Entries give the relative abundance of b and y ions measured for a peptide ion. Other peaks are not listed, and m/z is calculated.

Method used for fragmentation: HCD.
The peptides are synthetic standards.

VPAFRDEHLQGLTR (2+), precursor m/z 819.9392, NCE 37
175.119 / 100 <y1>
197.128 / 25 <b2>
268.166 / 20 <b3>
276.167 / 18 <y2>
412.741 / 6 <y7^2+>
415.234 / 7 <b4>
446.272 / 33 <y4>
476.735 / 34 <b8^2+>
533.277 / 14 <b9^2+>
534.775 / 8 <y9^2+>
571.335 / 21 <b5>
574.331 / 30 <y5>
597.307 / 15 <b10^2+>
612.826 / 10 <y10^2+>
625.817 / 33 <b11^2+>
686.360 / 51 <y11^2+>
686.362 / 51 <b6>
687.415 / 34 <y6>
721.879 / 10 <y12^2+>
770.405 / 41 <y13^2+>
815.405 / 30 <b7>
824.474 / 74 <y7>
952.464 / 30 <b8>
953.516 / 66 <y8>
1065.548 / 18 <b9>
1068.543 / 50 <y9>
1193.606 / 7 <b10>
1250.628 / 9 <b11>
1363.712 / 8 <b12>

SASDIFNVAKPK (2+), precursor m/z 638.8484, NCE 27
147.113 / 38 <y1>
159.076 / 46 <b2>
244.166 / 100 <y2>
246.108 / 12 <b3>
361.135 / 53 <b4>
372.261 / 18 <y3>
443.298 / 12 <y4>
474.219 / 15 <b5>
542.366 / 8 <y5>
559.814 / 71 <y10^2+>
595.332 / 15 <y11^2+>
656.409 / 35 <y6>
803.477 / 72 <y7>
834.399 / 21 <b8>
905.436 / 11 <b9>
916.561 / 13 <y8>
1031.588 / 16 <y9>
1118.620 / 34 <y10>

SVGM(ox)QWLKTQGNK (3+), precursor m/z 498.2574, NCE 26
147.113 / 2 <y1>
187.108 / 14 <b2>
244.129 / 1 <b3>
261.156 / 1 <y2>
318.177 / 1 <y3>
338.193 / 1 <y6^2+>
391.165 / 1 <b4>
394.735 / 1 <y7^2+>
446.236 / 1 <y4>
487.775 / 1 <y8^2+>
547.283 / 2 <y5>
551.804 / 3 <y9^2+>
616.808 / 1 <b11^2+>
625.322 / 3 <y10^2+>
653.832 / 100 <y11^2+>
675.378 / 2 <y6>
703.366 / 2 <y12^2+>
788.462 / 1 <y7>
974.542 / 1 <y8>
1102.600 / 1 <y9>